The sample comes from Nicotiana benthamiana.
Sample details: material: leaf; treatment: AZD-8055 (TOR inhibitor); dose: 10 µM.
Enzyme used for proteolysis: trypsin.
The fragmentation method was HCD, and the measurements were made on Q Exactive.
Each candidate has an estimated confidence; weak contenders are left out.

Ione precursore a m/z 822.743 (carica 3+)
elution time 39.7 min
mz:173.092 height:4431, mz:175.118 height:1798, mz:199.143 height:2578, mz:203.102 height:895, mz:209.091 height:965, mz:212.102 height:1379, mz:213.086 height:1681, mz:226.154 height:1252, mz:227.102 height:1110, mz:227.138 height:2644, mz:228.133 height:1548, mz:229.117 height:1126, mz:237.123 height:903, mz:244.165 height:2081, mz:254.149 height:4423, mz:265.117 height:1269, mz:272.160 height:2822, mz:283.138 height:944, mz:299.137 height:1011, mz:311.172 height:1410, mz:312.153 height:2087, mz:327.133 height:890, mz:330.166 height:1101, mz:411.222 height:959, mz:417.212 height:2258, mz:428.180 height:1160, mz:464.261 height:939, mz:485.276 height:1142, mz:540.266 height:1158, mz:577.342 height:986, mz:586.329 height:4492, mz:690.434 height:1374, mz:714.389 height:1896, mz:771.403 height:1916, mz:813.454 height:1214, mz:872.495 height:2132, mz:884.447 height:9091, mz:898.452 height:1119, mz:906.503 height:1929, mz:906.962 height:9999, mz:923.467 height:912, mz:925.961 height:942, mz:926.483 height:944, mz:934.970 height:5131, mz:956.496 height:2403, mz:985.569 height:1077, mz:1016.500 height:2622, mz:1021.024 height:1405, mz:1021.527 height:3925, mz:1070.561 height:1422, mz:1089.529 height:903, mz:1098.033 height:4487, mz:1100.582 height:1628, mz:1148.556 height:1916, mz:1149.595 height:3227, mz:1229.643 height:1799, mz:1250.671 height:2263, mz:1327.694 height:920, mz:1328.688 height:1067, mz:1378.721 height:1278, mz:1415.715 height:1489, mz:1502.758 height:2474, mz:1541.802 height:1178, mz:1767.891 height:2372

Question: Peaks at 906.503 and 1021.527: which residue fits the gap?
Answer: Spacing 115.024 -> aspartate (D), residue mass 115.027.

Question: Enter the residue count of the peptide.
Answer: 20 residues long.

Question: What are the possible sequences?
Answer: (cam)-LTYYTPEYQTKDTDILAAFR
How sure: 85%
Alternatives: something else - 15%

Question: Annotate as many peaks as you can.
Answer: {"y1": 175.118, "int. PE-18": 209.091, "int. PE": 227.102, "int. DI": 229.117, "int. TY-28": 237.123, "a2": 244.165, "b2-18": 254.149, "int. TY": 265.117, "b2": 272.160, "int. YY-28": 299.137, "int. TDI-18": 312.153, "int. YY": 327.133, "int. TDI": 330.166, "b3-18": 417.212, "int. TYY": 428.180, "y4": 464.261, "y5": 577.342, "y6": 690.434, "y13^2": 771.403, "y15^2": 884.447, "y8": 906.503, "y16-18^2": 925.961, "y16^2": 934.970, "y17^2": 1016.500, "y9": 1021.527, "y18-17^2": 1089.529, "y18^2": 1098.033, "y19^2": 1148.556, "y11": 1250.671, "y12": 1378.721, "y13": 1541.802, "y15": 1767.891}

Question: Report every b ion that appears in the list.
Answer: b2.

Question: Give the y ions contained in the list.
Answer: y1, y4, y5, y6, y8, y9, y11, y12, y13, y15, y16, y17, y18 and y19.

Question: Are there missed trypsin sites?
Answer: 1 in total, after K11.